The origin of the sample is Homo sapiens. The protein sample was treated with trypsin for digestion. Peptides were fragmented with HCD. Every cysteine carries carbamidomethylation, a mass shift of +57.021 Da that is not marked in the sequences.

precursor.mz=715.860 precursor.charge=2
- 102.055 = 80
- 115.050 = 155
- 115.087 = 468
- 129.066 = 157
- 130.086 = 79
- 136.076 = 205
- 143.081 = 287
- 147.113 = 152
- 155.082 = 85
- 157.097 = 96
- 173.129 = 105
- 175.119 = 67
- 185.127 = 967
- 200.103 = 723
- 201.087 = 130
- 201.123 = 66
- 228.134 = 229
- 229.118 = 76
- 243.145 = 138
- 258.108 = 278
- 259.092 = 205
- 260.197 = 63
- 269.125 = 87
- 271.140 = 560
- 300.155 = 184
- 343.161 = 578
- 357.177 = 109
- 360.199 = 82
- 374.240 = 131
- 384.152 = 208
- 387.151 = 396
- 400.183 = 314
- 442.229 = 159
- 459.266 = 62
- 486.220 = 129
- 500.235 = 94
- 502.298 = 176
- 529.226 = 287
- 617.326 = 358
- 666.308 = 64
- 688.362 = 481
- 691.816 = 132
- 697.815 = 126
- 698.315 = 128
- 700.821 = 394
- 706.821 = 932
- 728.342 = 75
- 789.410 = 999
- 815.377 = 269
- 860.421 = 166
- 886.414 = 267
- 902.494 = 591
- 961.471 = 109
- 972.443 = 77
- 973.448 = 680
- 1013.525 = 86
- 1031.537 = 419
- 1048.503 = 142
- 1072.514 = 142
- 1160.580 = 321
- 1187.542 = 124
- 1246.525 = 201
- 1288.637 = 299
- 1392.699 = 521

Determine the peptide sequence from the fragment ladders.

Precursor neutral mass is 1429.705 Da (m/z 715.860, charge state 2+).

y series, read from the C-terminus, starting from water plus a proton (19.018):
y1 147.113: +128.095 = K
y2 260.197: +113.084 = L/I
y3 374.240: +114.043 = N
y4 502.298: +128.058 = Q
y5 617.326: +115.028 = D
y6 688.362: +71.036 = A
y7 789.410: +101.048 = T
y8 902.494: +113.084 = L/I
y9 1031.537: +129.043 = E
y10 1160.580: +129.043 = E
y? 1288.637: +128.057 = tentatively Q, or A + G, order unknown
The gap from the last y ion to the whole peptide (MH+) is 142.08, which corresponds to perhaps A + A

With a proton (1.007) as the starting point, the b ladder from the N-terminus reads:
b? 143.081: +142.074 = perhaps A + A
b? 200.103: +57.022 = G
b? 271.140: +71.037 = A
b? 400.183: +129.043 = E
b? 529.226: +129.043 = E

These steps get as far as [142.074 Da]GAEELTADQNLK, leaving the gaps open. L = Leu or Ile.

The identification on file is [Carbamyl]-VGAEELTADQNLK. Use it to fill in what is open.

142.074 = [Carbamyl]-V (calculated 142.074)
Calculated mass 1429.705 Da; observed 1429.705 Da.

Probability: 99%
Assignments:
y7	789.410
b2	200.103
y8	902.494
b3	271.140
y6	688.362
a1	115.087
y9	1031.537
internal-GAEE	387.151
y5	617.326
y10	1160.580
b4	400.183
y12	1288.637
b5	529.226
b1	143.081
internal-GAE	258.108
internal-NL	228.134
internal-EE	259.092
y4	502.298
internal-GA	129.066
y1	147.113
a3	243.145
y3	374.240
internal-AE	201.087
y9-H2O	1013.525
E immonium	102.055
y1-NH3	130.086
y2	260.197